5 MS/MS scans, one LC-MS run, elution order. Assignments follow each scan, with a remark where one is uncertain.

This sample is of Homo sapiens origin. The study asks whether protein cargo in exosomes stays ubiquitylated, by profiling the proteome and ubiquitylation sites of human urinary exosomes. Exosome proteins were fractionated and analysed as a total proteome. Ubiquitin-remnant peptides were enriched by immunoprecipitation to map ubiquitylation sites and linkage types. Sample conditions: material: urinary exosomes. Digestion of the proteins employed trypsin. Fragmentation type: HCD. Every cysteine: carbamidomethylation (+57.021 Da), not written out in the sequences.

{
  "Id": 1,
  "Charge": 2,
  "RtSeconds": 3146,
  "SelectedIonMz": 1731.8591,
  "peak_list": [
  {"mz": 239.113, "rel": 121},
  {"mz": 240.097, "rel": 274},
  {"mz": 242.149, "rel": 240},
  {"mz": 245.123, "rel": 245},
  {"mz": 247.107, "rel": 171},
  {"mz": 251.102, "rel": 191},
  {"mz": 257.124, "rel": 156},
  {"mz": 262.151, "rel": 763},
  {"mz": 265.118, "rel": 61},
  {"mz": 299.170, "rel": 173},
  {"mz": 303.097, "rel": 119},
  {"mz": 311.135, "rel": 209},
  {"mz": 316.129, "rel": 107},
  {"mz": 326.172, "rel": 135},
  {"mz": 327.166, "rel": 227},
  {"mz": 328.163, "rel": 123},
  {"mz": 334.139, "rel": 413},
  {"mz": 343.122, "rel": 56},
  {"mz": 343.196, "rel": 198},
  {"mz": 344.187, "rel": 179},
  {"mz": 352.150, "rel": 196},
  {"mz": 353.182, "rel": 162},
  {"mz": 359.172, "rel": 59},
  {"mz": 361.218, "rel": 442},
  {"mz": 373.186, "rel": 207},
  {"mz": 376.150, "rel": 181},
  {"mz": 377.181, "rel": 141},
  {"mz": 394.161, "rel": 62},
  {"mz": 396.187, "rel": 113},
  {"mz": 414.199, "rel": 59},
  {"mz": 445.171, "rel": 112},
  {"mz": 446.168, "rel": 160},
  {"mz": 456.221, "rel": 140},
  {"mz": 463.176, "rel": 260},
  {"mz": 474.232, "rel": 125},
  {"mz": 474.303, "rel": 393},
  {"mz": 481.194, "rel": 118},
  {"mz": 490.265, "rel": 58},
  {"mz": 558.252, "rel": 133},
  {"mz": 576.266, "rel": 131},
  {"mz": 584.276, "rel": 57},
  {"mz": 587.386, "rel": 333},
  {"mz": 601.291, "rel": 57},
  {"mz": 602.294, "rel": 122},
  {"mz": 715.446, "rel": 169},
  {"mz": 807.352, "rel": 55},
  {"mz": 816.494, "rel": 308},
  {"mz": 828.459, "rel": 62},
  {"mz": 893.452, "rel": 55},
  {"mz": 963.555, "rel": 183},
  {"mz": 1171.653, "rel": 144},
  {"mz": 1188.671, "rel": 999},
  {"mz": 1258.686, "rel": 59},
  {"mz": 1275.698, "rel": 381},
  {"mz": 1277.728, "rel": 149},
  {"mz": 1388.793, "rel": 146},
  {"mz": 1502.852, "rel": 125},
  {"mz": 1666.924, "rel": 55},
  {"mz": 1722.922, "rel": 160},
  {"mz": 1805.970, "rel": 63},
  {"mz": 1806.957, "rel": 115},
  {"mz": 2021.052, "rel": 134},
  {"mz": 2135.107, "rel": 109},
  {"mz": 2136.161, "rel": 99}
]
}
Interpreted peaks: {"262.15": "y(2)", "361.22": "y(3)", "474.30": "y(4)", "587.39": "y(5)", "715.45": "y(6)", "816.49": "y(7)", "963.56": "y(8)", "1188.67": "y(10)", "1275.70": "y(11)", "1388.79": "y(12)", "1502.85": "y(13)", "1722.92": "y(15)", "245.12": "y(2)-NH3", "344.19": "y(3)-NH3", "1171.65": "y(10)-NH3", "1258.69": "y(11)-NH3", "2021.05": "y(18)-CH4SO", "327.17": "b(4)-H2O", "414.20": "b(5)-H2O", "807.35": "b(8)-H2O", "242.15": "int(LQ)", "247.11": "int(YT-H2O)", "251.10": "int(SY)", "257.12": "int(QQ)", "265.12": "int(YT)", "328.16": "int(QQA)", "334.14": "int(SYT-H2O)", "343.20": "int(TQL)", "352.15": "int(SYT)", "359.17": "int(QFT-H2O)", "373.19": "int(PQF)", "376.15": "int(YTE-H2O)", "377.18": "int(QFT)", "394.16": "int(YTE)", "474.23": "int(PQFT)", "481.19": "int(SYTE)", "490.27": "int(FTQL)", "602.29": "int(PQFTQ)"}
Assignment: SGSISYTELQQALSQM(ox)GYNLSPQFTQLLVSR (90%)
Protein: Peflin (PEF1, Q9UBV8)
Residues: 198-228
Order taken from the database: S1-M16, G17-Y18, P22-Q23, S30-R31

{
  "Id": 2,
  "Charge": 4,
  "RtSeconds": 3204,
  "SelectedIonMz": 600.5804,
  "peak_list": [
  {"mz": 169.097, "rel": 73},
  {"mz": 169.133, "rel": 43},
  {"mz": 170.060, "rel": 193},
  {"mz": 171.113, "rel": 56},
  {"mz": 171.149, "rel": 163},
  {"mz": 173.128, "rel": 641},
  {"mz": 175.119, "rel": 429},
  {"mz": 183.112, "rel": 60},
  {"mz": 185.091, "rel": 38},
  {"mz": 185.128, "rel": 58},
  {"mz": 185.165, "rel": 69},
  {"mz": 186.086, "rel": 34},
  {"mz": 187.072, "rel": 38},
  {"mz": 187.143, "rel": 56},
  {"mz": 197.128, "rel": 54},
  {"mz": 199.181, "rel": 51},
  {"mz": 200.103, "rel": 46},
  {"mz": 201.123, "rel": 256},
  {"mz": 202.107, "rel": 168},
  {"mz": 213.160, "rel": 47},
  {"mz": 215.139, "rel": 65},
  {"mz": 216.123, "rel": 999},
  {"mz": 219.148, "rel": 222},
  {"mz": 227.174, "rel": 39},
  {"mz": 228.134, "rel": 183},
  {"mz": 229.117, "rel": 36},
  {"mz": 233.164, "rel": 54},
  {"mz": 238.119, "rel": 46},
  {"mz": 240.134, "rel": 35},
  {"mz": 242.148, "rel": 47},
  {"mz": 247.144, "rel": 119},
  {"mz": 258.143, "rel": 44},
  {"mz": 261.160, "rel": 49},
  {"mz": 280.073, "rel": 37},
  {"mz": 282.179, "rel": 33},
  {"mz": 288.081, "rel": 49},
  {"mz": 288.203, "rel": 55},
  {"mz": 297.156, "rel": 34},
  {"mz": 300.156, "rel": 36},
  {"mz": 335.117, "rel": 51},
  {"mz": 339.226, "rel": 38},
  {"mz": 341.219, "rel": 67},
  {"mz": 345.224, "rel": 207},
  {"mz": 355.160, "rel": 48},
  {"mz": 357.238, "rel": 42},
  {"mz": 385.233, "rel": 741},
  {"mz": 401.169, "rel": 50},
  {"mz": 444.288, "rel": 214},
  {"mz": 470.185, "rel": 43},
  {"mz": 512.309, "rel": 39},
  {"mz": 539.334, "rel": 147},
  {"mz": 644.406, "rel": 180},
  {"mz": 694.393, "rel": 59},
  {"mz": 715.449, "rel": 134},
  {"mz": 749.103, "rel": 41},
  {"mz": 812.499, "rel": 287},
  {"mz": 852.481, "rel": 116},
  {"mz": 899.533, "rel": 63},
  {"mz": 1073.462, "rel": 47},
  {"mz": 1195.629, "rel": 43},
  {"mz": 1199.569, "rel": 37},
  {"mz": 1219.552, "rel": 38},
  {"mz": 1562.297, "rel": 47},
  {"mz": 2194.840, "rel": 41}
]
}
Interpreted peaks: {"175.12": "y(1)", "288.20": "y(2)", "345.22": "y(3)", "444.29": "y(4)", "644.41": "y(6)", "715.45": "y(7)", "812.50": "y(8)", "899.53": "y(9)", "201.12": "b(2)", "1195.63": "y(12)-NH3", "183.11": "b(2)-H2O", "470.19": "b(5)-H2O", "173.13": "a(2)", "288.08": "int(DN(deam)G)", "341.22": "int(VQL)"}
Assignment: SIDN(deam)GIFVQLVQANSPASLVGLR (55%); alternatively SIDNGIFVQLVQANSPASLVGLR isolated at M+1 (15%); alternatively SIDNGIFVQ(deam)LVQANSPASLVGLR (10%); alternatively SIDNGIFVQLVQ(deam)ANSPASLVGLR (5%); alternatively none of these (15%)
Protein: Syntenin-1 (SDCBP, O00560)
Residues: 131-153

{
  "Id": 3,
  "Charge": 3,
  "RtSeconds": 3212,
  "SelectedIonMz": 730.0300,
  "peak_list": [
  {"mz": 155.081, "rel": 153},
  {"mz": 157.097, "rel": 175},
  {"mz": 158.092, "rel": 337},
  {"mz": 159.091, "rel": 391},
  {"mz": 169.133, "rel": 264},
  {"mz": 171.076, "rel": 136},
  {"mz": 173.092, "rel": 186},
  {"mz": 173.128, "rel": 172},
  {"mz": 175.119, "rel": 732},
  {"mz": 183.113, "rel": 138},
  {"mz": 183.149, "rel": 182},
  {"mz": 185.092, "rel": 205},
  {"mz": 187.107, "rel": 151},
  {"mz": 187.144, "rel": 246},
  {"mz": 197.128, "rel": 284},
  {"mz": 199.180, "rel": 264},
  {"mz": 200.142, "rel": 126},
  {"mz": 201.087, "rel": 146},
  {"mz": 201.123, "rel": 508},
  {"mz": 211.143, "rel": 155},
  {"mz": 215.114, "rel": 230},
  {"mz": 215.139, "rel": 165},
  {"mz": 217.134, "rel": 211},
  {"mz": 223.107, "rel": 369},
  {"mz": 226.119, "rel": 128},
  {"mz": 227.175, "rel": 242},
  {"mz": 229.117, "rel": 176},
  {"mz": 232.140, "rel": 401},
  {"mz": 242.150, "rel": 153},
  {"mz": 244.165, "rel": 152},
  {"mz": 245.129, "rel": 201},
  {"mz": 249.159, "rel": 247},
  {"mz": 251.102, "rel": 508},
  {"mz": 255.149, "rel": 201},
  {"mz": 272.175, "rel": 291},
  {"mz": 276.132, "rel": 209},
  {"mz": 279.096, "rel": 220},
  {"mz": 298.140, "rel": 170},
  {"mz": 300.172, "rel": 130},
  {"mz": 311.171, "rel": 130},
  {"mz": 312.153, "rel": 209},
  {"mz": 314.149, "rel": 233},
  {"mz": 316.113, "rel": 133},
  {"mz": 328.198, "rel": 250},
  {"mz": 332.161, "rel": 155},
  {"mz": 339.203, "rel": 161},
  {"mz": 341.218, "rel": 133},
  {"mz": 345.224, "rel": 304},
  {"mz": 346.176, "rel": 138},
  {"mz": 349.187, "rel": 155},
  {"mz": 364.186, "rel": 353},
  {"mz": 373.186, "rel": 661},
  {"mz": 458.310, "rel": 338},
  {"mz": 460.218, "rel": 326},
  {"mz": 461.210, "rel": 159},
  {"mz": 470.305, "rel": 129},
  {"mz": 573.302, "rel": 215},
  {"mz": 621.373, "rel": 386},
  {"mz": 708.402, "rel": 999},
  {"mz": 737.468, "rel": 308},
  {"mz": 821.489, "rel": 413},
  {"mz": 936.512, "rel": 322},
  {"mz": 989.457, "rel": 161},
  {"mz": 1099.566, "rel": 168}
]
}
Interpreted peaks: {"175.12": "y(1)", "232.14": "y(2)", "345.22": "y(3)", "458.31": "y(4)", "621.37": "y(5)", "708.40": "y(6)", "821.49": "y(7)", "936.51": "y(8)", "1099.57": "y(9)", "185.09": "b(2)", "332.16": "b(3)", "460.22": "b(4)", "573.30": "b(5)", "989.46": "b(9)", "158.09": "y(1)-NH3", "215.11": "y(2)-NH3", "328.20": "y(3)-NH3", "314.15": "b(3)-H2O", "157.10": "a(2)", "316.11": "int(AED)", "346.18": "int(ISY-H2O)", "364.19": "int(ISY)", "373.19": "int(PFQ)"}
Assignment: SPFQLTAEDVYDISYLLGR isolated at M+1 (90%)
Protein: RILP-like protein 2 (RILPL2, Q969X0)
Residues: 32-50
Order taken from the database: S1-P2, T6-D9

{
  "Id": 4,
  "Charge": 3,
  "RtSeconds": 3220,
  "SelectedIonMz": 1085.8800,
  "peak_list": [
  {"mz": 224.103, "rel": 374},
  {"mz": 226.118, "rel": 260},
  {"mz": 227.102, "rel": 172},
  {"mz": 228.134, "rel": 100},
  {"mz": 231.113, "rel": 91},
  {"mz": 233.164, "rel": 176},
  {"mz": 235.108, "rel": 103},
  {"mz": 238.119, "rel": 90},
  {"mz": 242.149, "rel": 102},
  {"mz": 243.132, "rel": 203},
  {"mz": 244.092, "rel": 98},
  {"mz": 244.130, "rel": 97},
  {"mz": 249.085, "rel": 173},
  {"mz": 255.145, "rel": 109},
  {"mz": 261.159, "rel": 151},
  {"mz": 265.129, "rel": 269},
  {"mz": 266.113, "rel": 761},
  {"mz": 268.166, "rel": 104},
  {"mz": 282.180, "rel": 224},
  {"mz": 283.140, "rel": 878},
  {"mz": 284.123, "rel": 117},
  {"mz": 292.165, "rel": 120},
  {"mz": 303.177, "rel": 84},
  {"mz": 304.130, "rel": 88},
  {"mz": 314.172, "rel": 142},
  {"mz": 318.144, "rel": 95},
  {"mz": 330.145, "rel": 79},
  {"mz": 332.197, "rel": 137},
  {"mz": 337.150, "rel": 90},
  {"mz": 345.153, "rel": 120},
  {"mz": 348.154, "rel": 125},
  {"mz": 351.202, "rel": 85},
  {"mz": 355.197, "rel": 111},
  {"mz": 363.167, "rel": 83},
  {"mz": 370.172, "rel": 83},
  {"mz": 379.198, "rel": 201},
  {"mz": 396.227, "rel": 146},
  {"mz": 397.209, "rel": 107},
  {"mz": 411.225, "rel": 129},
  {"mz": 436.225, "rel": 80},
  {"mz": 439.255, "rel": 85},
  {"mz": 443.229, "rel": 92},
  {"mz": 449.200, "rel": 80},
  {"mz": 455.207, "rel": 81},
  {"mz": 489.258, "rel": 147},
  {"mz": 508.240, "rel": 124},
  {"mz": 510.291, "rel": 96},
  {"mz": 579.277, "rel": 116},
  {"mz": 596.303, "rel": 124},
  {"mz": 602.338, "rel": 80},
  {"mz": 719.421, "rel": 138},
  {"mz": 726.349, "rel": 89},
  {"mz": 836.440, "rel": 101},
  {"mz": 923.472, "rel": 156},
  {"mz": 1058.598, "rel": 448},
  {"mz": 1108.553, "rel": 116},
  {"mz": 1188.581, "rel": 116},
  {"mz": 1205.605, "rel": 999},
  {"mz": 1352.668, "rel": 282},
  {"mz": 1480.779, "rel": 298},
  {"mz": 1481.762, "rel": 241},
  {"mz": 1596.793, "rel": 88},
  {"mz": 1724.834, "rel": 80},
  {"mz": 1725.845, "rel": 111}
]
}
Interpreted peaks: {"303.18": "y(2)", "489.26": "y(3)", "602.34": "y(4)", "836.44": "y(6)", "923.47": "y(7)", "1108.55": "y(9)", "1205.61": "y(10)", "1352.67": "y(11)", "1480.78": "y(12)", "1724.83": "y(14)", "283.14": "b(3)", "396.23": "b(4)", "596.30": "b(6)", "1188.58": "y(10)-NH3", "265.13": "b(3)-H2O", "266.11": "b(3)-NH3", "379.20": "b(4)-NH3", "508.24": "b(5)-NH3", "579.28": "b(6)-NH3", "726.35": "b(7)-NH3", "255.15": "a(3)", "233.16": "int(FL-CO)", "235.11": "int(FS)", "242.15": "int(QL)", "243.13": "int(LE)", "244.13": "int(DK)", "261.16": "int(FL)", "282.18": "int(PAL)", "314.17": "int(ALE)", "330.15": "int(EAF-H2O)", "332.20": "int(AFL)", "345.15": "int(QFS-H2O)", "348.15": "int(EAF)", "363.17": "int(QFS)", "370.17": "int(PGQS)", "411.23": "int(PALE)", "1725.85": "y(14) M+1"}
Assignment: NPALEAFLAQFSQLEDKFPGQSSFLWQR isolated at M+1 (90%)
Protein: Torsin-1A-interacting protein 2 (TOR1AIP2, Q8NFQ8)
Residues: 249-276
Order taken from the database: N1-A3, E5-A6, F7-L14, E15-D16, G20-Q21, S23-F24, Q27-R28

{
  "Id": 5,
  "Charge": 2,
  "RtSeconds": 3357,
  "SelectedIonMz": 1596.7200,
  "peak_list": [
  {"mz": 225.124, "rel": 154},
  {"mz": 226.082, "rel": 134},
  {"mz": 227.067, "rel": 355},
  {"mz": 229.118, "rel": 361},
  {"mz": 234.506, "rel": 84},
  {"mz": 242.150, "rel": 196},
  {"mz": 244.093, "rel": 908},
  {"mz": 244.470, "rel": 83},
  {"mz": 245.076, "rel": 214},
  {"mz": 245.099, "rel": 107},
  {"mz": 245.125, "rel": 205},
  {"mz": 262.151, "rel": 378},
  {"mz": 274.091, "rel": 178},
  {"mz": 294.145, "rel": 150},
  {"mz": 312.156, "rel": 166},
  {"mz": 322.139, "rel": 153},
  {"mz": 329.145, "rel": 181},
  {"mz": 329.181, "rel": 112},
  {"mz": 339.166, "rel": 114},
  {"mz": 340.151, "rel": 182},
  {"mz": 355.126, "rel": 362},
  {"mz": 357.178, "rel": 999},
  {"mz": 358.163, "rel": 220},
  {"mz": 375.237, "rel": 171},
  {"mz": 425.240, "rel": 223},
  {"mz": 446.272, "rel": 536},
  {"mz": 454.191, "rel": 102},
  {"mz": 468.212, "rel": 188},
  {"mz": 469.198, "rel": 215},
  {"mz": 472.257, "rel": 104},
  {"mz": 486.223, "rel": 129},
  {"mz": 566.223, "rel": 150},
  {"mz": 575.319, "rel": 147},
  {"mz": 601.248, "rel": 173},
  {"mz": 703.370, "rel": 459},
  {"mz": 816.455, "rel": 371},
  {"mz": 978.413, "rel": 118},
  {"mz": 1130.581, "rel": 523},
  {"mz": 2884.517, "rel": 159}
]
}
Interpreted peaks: {"262.15": "y(2)", "375.24": "y(3)", "446.27": "y(4)", "575.32": "y(5)", "703.37": "y(6)", "816.46": "y(7)", "1130.58": "y(10)", "229.12": "b(2)", "357.18": "b(3)", "245.13": "y(2)-NH3", "339.17": "b(3)-H2O", "340.15": "b(3)-NH3", "329.18": "a(3)", "227.07": "int(ED-H2O)", "242.15": "int(QI)", "244.09": "int(DQ)", "245.08": "int(ED)", "329.15": "int(QEA)", "358.16": "int(IED)", "486.22": "int(DQIE)"}
Assignment: IDQIEDLQDQLEDMMEDANEIQEALSR isolated at M+1 (85%); alternatively none of these (15%)
Protein: Charged multivesicular body protein 5 (CHMP5, Q9NZZ3)
Residues: 125-151
Order taken from the database: I1-D2, I4-D17, A18-E20, S26-R27